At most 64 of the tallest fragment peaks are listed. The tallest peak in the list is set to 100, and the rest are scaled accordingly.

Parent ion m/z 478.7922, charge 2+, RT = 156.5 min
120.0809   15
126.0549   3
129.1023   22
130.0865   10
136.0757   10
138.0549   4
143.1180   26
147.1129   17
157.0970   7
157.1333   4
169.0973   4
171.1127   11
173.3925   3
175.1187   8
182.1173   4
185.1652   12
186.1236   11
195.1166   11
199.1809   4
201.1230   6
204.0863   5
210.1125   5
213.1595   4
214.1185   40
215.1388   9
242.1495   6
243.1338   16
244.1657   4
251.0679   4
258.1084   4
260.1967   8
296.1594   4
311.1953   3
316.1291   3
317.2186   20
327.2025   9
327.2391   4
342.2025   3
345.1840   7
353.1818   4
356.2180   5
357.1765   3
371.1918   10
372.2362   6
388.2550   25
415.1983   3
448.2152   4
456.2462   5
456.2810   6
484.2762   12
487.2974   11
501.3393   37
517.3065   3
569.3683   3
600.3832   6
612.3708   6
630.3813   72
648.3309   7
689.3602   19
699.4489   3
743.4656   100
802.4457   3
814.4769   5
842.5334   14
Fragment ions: y1 at 147.1129; y2 at 260.1967; y3 at 317.2186; y4 at 388.2550; y5 at 501.3393; y6 at 630.3813; y7 at 743.4656; y7 2+ at 372.2362; y8 at 842.5334; b2 at 214.1185; b3 at 327.2025; b4 at 456.2462; y1-H2O at 129.1023; y1-NH3 at 130.0865; y6-H2O at 612.3708; a2 at 186.1236; int GL-CO at 143.1180; int GL at 171.1127; int VL-CO at 185.1652; int VL at 213.1595; int LE-CO at 215.1388; int LAG at 242.1495; int LE at 243.1338; int VLE at 342.2025; int LEL at 356.2180; int ELAG at 371.1918
Peptide: (+43.01)-AVLELAGLK
Estimated confidence: 85%
Other candidates: none
Calculated mass: 955.5702 Da | Share of listed intensity explained: 70% | Backbone bonds with an ion: 8 of 8 | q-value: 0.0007 | Observed mass: 955.570 Da

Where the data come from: The sample: organism: human gut microbiota; material: fecal microbes (stool). The peptides result from digestion with trypsin. Instrument: Orbitrap Fusion (fragmentation by HCD).